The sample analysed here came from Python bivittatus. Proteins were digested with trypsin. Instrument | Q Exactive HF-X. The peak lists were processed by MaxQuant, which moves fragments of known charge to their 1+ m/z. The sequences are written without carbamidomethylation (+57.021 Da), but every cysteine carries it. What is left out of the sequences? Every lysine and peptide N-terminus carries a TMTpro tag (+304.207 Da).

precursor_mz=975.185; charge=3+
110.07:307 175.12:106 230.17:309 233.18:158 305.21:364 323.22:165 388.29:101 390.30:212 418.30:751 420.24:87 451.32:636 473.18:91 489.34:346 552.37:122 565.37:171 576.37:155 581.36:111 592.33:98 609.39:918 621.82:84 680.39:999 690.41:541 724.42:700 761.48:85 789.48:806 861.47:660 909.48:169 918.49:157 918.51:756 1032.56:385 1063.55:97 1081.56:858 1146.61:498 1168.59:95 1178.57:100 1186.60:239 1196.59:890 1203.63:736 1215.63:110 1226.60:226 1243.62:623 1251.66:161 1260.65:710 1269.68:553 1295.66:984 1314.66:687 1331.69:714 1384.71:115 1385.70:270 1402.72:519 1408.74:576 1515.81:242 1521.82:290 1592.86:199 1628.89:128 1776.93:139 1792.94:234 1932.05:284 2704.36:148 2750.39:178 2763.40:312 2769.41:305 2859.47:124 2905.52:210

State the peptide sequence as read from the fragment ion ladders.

The 3+ precursor at m/z 975.185 corresponds to a neutral mass of 2922.533 Da.

y series, reading in from the C-terminus, initial value water plus a proton (19.018):
y1 451.32: +432.30 = K(+304.21)
y2 552.37: +101.05 = T
y3 609.39: +57.02 = G
y4 724.42: +115.03 = D
y5 861.47: +137.05 = H
y6 918.49: +57.02 = G
y7 1081.56: +163.07 = Y
y8 1196.59: +115.03 = D
y9 1295.66: +99.07 = V
y10 1408.74: +113.08 = L/I
y11 1521.82: +113.08 = L/I
y12 1592.86: +71.04 = A
Mass difference, last y ion to MH+: 1330.68 = a stretch that the mass alone does not identify

b ions, from the N-terminus, starting at a proton (1.007):
b1 418.30: +417.29 = L/I with the terminal +304.21
b2 489.34: +71.04 = A
b3 576.37: +87.03 = S
b4 690.41: +114.04 = N
b5 789.48: +99.07 = V
b7 1032.56: +243.08 = maybe D + Q, or E + N; order not shown
b8 1146.61: +114.05 = N
b9 1203.63: +57.02 = G
b10 1260.65: +57.02 = G
b11 1331.69: +71.04 = A
b12 1402.72: +71.03 = A
b13 1515.81: +113.09 = L/I
b14 1628.89: +113.08 = L/I

That gives LASNV{243.08}NGGAALLVDYGHDGTK; these steps do not settle the rest. L stands for leucine or isoleucine, which have the same mass.

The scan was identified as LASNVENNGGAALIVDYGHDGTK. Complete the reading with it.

243.08 = EN (calculated 243.086)
Its calculated mass is 2922.533 Da, and the precursor gives 2922.533.

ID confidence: 99%
Marked peaks: 110.07 immonium H, 305.21 tag ion, 390.30 a1, 418.30 b1, 451.32 y1, 473.18 int(DYGH), 489.34 b2, 552.37 y2, 576.37 b3, 609.39 y3, 690.41 b4, 724.42 y4, 761.48 a5, 789.48 b5, 861.47 y5, 918.49 y6, 1032.56 b7, 1063.55 y7-H2O, 1081.56 y7, 1146.61 b8, 1178.57 y8-H2O, 1186.60 b21^2, 1196.59 y8, 1203.63 b9, 1243.62 b10-NH3, 1260.65 b10, 1295.66 y9, 1314.66 b11-NH3, 1331.69 b11, 1384.71 b12-H2O, 1385.70 b12-NH3, 1402.72 b12, 1408.74 y10, 1515.81 b13, 1521.82 y11, 1592.86 y12, 1628.89 b14